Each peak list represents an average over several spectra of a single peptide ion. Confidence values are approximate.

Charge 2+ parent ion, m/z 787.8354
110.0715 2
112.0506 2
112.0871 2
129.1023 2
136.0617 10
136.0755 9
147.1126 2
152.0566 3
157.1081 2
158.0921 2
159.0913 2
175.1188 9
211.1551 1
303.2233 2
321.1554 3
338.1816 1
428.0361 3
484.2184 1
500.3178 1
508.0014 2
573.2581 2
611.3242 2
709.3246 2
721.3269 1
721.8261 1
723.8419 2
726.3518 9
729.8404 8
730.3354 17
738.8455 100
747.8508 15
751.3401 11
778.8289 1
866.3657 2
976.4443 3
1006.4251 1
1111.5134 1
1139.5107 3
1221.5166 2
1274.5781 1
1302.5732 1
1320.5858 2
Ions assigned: 175.12 = y1, 338.18 = y2, 751.34 = y5, 866.37 = y6, 157.11 = y1-H2O, 158.09 = y1-NH3, 321.16 = y2-NH3, 484.22 = y3-NH3, 1006.43 = y8-H3PO4, 1221.52 = y10-H3PO4, 1320.59 = y11-H3PO4, 611.32 = b6-H3PO4, 726.35 = b7-H3PO4, 976.44 = b9-H3PO4, 1139.51 = b10-H3PO4, 1302.57 = b11-H3PO4, 738.85 = parent-H3PO4^2, 778.83 = parent-H2O^2, 112.09 = immonium R-NH3, 136.08 = immonium Y
Proposed peptide: RVSQAS[+79.9663]DSYYYR
Conf.: 80%
Not ruled out: RVS[+79.9663]QASDSYYYR (15%)
From protein: Protein ElaB (elaB, P0AEH5)
Protein's organism: Escherichia coli

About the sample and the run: The sample was obtained from Escherichia coli. The peptide ions were fragmented by HCD.